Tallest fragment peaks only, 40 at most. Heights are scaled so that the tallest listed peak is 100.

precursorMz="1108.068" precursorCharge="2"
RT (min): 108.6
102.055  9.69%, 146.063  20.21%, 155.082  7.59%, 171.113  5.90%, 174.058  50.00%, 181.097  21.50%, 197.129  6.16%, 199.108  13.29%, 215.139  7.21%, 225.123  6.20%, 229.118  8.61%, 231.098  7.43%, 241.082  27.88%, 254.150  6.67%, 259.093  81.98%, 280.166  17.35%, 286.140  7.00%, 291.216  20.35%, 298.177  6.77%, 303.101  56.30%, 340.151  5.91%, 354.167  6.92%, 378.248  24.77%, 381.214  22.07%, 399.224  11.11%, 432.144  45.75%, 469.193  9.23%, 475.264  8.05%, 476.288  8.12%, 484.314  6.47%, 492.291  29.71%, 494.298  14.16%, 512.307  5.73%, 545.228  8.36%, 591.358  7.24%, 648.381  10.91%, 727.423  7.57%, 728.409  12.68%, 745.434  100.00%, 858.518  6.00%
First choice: [+42.0106]-MEELDGEPTVTLIPGVNSK[+144.1021]
P(correct): 99%
Close rivals: none
Modified residues: acetylation on the N-terminus and an iTRAQ 4-plex tag on K19; Molecular formula: C93[13C]3H159N22[15N]O34S; Calculated monoisotopic mass: 2214.1212 Da; Backbone bonds with an ion: 11 of 18
Ions assigned: 102.055 imm. E, 146.063 a1, 155.082 int PG, 171.113 int PT-CO, 174.058 b1, 181.097 int PT-H2O, 197.129 int TL-H2O, 199.108 int PT, 215.139 int TL, 229.118 int LD, 231.098 int EE-CO, 241.082 int EE-H2O, 254.150 int PGV, 259.093 int EE, 280.166 int PTV-H2O, 286.140 int LDG, 291.216 y1, 298.177 int PTV, 303.101 b2, 378.248 y2, 399.224 int PTVT, 432.144 b3, 475.264 y3-NH3, 492.291 y3, 512.307 int PTVTL, 545.228 b4, 591.358 y4, 648.381 y5, 727.423 y6-H2O, 728.409 y6-NH3, 745.434 y6, 858.518 y7

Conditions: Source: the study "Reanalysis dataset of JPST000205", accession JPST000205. The biological material was derived from Homo sapiens. Quantitative proteomics comparing a metastatic clone of the colorectal cancer cell line HCT116 with its non-metastatic parent clone. Samples were iTRAQ 4-plex labelled (metastatic: 116/117. iTRAQ 4-plex labelled peptides from HCT116 clones, SCX fractionation, reversed-phase LC-MS/MS on LTQ Orbitrap Velos with HCD (and CID) fragmentation. Sample details: strain: HCT116; material: cells; health: colorectal cancer; itraq mix: metastatic clone (116, 117) vs non-metastatic parent clone (114, 115). Protein digestion was performed with trypsin. Acquisition instrument: LTQ Orbitrap Velos.